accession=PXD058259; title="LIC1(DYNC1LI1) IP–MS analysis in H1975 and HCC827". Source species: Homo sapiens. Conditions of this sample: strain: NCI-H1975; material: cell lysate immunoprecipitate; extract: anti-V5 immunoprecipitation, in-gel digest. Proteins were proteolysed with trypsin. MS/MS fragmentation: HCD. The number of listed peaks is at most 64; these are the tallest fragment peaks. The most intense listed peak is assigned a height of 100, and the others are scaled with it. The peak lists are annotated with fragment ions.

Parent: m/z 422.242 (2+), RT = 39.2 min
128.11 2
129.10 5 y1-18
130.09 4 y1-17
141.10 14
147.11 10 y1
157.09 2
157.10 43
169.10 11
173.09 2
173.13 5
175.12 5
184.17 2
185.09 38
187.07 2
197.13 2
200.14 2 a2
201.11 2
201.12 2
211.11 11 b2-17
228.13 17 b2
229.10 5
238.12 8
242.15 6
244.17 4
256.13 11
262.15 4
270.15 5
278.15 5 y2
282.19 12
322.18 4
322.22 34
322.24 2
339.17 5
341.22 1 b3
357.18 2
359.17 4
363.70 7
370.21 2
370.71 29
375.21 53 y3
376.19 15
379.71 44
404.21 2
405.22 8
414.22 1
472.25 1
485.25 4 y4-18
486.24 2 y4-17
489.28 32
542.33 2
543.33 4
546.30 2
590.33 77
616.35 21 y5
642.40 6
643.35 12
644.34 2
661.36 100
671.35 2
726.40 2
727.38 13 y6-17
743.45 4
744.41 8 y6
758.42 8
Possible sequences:
- VQLQPMK, high, 98%
Elemental formula: C37H66N10O10S | Monoisotopic mass: 842.4684 Da | Intensity explained: 21% | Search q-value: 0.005 | From protein: Serine/threonine-protein kinase PAK 6 (PAK6, Q9NQU5) | Species: Homo sapiens | Order not fixed by the main ion series: none